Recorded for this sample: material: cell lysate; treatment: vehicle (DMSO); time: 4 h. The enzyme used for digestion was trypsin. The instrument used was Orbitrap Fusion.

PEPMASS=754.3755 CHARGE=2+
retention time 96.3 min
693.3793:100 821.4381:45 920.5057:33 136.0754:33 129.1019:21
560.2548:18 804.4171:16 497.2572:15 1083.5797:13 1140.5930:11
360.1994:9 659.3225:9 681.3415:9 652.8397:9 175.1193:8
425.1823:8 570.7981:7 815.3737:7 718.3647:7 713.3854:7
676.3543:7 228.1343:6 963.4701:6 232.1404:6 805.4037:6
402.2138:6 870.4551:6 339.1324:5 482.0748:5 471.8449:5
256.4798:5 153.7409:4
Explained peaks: [(693.38, "y6"), (821.44, "y7"), (920.51, "y8"), (136.08, "Imm-Y"), (804.42, "y7-NH3"), (497.26, "y4"), (1083.58, "y9"), (1140.59, "y10"), (360.20, "y3"), (175.12, "y1"), (425.18, "b4"), (570.80, "y10 2+"), (815.37, "b7"), (676.35, "y6-NH3"), (228.13, "int(VQ)"), (232.14, "y2")]
Match: FGYGYVQPVHQGR
How sure: confident
Next best: -
Modifications: none | Elemental formula: C70H98N20O18 | Cleavages seen: 9 of 12 | Protein: Tryptophanase (ABID13_005285, A0A3E2VBV3) | Protein's organism: Enterocloster citroniae | Measured neutral mass: 1506.736 Da | Peptide ends: one end was not made by the enzyme | Order not shown by the fragments: F1-Y3, P8-V9